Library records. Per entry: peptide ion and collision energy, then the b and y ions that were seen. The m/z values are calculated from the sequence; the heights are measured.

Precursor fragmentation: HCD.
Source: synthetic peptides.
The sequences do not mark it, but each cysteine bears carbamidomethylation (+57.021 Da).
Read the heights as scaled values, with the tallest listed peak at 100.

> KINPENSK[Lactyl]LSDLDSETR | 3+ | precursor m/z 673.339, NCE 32
Peak: 175.1190, Intensity: 67.87 y1
Peak: 242.1863, Intensity: 1.09 b2
Peak: 276.1666, Intensity: 23.58 y2
Peak: 356.2292, Intensity: 22.42 b3
Peak: 392.2034, Intensity: 1.02 b7++
Peak: 405.2092, Intensity: 5.51 y3
Peak: 453.2820, Intensity: 2.10 b4
Peak: 492.2412, Intensity: 74.61 y4
Peak: 518.2513, Intensity: 1.74 y9++
Peak: 548.8035, Intensity: 9.14 b9++
Peak: 582.3246, Intensity: 1.59 b5
Peak: 607.2682, Intensity: 36.06 y5
Peak: 618.3093, Intensity: 6.22 y10++
Peak: 696.3675, Intensity: 16.53 b6
Peak: 706.3750, Intensity: 5.42 b12++
Peak: 720.3522, Intensity: 38.28 y6
Peak: 807.4045, Intensity: 25.10 b14++
Peak: 835.3792, Intensity: 56.84 y7
Peak: 922.4113, Intensity: 100.00 y8
Peak: 983.5156, Intensity: 32.30 b8
Peak: 1035.4952, Intensity: 53.66 y9
Peak: 1096.5997, Intensity: 17.42 b9
Peak: 1322.6434, Intensity: 2.16 y11
Peak: 1565.7289, Intensity: 4.00 y13

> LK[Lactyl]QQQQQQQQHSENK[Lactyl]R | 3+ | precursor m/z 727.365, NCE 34
Peak: 175.1190, Intensity: 22.95 y1
Peak: 314.2074, Intensity: 100.00 b2
Peak: 421.7094, Intensity: 35.96 y6++
Peak: 442.2660, Intensity: 26.00 b3
Peak: 618.3206, Intensity: 29.39 y4
Peak: 705.3526, Intensity: 55.62 y5
Peak: 741.8558, Intensity: 23.71 y11++
Peak: 805.8851, Intensity: 29.49 y12++
Peak: 842.4115, Intensity: 70.51 y6
Peak: 933.9437, Intensity: 29.61 y14++
Peak: 970.4701, Intensity: 57.91 y7
Peak: 1098.5287, Intensity: 31.47 y8
Peak: 1226.5873, Intensity: 24.50 y9

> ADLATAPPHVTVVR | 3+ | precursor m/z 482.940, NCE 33
Peak: 175.1190, Intensity: 31.71 y1
Peak: 187.0713, Intensity: 10.56 b2
Peak: 274.1874, Intensity: 2.92 y2
Peak: 300.1554, Intensity: 13.17 b3
Peak: 355.7190, Intensity: 25.85 y6++
Peak: 371.1925, Intensity: 1.51 b4
Peak: 373.2558, Intensity: 1.44 y3
Peak: 404.2454, Intensity: 32.25 y7++
Peak: 452.7718, Intensity: 100.00 y8++
Peak: 474.3035, Intensity: 14.29 y4
Peak: 488.2903, Intensity: 6.26 y9++
Peak: 538.8142, Intensity: 1.25 y10++
Peak: 573.3719, Intensity: 16.75 y5
Peak: 574.3328, Intensity: 4.10 y11++
Peak: 630.8748, Intensity: 1.28 y12++
Peak: 688.3882, Intensity: 2.75 y13++
Peak: 710.4308, Intensity: 12.31 y6
Peak: 807.4835, Intensity: 39.99 y7
Peak: 904.5363, Intensity: 25.88 y8
Peak: 975.5734, Intensity: 3.41 y9
Peak: 1076.6211, Intensity: 1.57 y10
Peak: 1147.6582, Intensity: 1.49 y11